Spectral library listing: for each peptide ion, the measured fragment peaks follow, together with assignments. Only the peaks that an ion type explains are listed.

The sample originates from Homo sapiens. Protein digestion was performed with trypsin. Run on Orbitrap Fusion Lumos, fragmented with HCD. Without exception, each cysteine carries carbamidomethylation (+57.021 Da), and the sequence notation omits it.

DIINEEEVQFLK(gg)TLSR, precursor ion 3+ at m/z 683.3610
(201.123, 100%) [a2] (228.134, 12%) [internal-IN]
(229.118, 43%) [b2] (244.092, 14%) [internal-NE]
(262.151, 12%) [y2] (476.282, 32%) [y4]
(545.309, 7%) [y8-NH3++] (718.422, 42%) [y5]
(788.412, 7%) [y12-NH3++] (831.507, 34%) [y6]
(853.938, 16%) [y13++] (910.478, 10%) [y14++]
(978.574, 49%) [y7] (1106.631, 62%) [y8]
(1205.696, 26%) [y9] (1334.742, 21%) [y10]
Estimated probability: 99%